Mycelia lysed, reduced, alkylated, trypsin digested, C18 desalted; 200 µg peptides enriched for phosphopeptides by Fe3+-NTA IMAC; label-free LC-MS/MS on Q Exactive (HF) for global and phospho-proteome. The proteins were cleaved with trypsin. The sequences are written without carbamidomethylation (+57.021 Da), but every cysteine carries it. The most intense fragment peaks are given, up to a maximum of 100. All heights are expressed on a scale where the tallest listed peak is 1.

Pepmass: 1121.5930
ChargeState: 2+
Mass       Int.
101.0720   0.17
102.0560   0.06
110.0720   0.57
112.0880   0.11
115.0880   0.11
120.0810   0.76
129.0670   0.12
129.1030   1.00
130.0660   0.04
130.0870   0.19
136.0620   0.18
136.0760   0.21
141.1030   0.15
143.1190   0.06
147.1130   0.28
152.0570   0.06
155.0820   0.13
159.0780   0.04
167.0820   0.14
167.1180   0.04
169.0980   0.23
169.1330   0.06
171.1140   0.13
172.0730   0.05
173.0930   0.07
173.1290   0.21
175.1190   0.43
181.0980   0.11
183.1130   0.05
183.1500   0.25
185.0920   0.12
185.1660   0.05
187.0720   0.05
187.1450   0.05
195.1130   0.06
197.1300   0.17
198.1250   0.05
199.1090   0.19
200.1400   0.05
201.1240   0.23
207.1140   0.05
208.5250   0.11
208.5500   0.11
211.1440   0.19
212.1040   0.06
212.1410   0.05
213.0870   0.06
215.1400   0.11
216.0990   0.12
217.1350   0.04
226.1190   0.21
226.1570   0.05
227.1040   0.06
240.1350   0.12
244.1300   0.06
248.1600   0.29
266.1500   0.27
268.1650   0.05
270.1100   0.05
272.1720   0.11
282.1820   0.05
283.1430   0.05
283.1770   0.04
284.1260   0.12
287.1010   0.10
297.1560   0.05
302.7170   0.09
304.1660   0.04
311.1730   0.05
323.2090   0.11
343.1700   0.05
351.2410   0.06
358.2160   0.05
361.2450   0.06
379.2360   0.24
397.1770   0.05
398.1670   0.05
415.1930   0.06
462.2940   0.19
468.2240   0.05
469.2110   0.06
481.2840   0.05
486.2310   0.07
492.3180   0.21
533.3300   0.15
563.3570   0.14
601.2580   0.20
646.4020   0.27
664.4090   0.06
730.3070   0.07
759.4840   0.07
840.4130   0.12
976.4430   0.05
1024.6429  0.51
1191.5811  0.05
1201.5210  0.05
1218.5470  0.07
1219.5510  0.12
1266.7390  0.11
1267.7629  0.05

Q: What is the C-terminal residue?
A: K (lysine).

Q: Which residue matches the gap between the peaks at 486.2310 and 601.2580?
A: Spacing 115.0270 -> aspartate (D), residue mass 115.0269.

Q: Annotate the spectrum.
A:
102.06 immonium E
120.08 immonium F
129.10 y1-H2O
130.09 y1-NH3
147.11 y1
172.07 b2
248.16 y2
266.15 int PPA
282.18 int PAL
283.14 int ANP
287.10 b3
304.17 int FVG
361.25 y3
379.24 int PPAL
397.18 b4-H2O
398.17 b4-NH3
415.19 b4
462.29 y4
468.22 b5-H2O
469.21 b5-NH3
486.23 b5
492.32 int PPALL
533.33 y5
563.36 int PPALLA
601.26 b6
646.40 y6
730.31 b7
759.48 y7
976.44 b9
1024.64 y10
1201.52 b12-NH3
1218.55 b12
1266.74 y13

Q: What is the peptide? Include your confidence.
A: NGDKADEFVGANPPALLATITK, secure, 99%

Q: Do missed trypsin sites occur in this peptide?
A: 1, on the C-terminal side of K4.